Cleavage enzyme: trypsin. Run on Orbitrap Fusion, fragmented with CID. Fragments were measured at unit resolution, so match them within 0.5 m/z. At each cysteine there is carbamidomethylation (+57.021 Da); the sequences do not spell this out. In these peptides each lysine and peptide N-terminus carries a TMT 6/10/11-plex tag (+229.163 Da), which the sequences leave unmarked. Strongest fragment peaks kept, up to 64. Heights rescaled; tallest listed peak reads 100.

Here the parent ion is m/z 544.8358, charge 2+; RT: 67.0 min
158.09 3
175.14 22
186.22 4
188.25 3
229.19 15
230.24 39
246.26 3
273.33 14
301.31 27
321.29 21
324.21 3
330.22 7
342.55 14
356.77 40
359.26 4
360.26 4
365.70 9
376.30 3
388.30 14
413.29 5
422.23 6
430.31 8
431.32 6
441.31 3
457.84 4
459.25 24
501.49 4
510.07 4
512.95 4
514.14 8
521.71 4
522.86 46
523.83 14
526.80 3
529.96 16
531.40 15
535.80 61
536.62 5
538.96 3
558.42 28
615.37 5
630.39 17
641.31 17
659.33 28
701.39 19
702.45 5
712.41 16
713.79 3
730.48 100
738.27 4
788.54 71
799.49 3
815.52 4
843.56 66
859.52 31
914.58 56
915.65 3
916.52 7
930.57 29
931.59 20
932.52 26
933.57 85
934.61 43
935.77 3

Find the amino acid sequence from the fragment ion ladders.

The neutral mass of the precursor (m/z 544.8358, 2+) is 1087.657 Da.

y ladder, starting at 19.018 for water plus a proton, read from the C-terminus:
y1 175.14: +156.12 = R
y2 246.26: +71.12 = A
y3 359.26: +113.00 = L/I
y4 430.31: +71.05 = A
y5 531.40: +101.09 = T
y6 630.39: +98.99 = V
y7 701.39: +71.00 = A
y8 788.54: +87.15 = S
From: last y ion; to: whole peptide (MH+); difference: 300.12 = A with the terminal +229.16

b ladder as read from the N-terminus, with a proton (1.007) as the base:
b1 301.31: +300.30 = A with the terminal +229.16
b2 388.30: +86.99 = S
b3 459.25: +70.95 = A
b4 558.42: +99.17 = V
b5 659.33: +100.91 = T
b6 730.48: +71.15 = A
b7 843.56: +113.08 = L/I
b8 914.58: +71.02 = A
What remains between the final b ion and the whole peptide (MH+, less water)? 156.07 = R

The matched sequence, ASAVTALAR, has a theoretical mass of 1087.655 Da. These steps cannot tell L from I.

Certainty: high
What each peak is:
ion	m/z
b6	730.48
y8	788.54
b7	843.56
p-H2O^2+	535.80
b8	914.58
b5	659.33
b4	558.42
b1	301.31
b3	459.25
y1	175.14
y7	701.39
b5-H2O	641.31
y6	630.39
b6-H2O	712.41
y5	531.40
y2-NH3	229.19
b2	388.30
a1	273.33
y4	430.31
y4-NH3	413.29
a2	360.26
a7	815.52
y3	359.26
y1-NH3	158.09
b3-H2O	441.31
y2	246.26
b8 M+1	915.65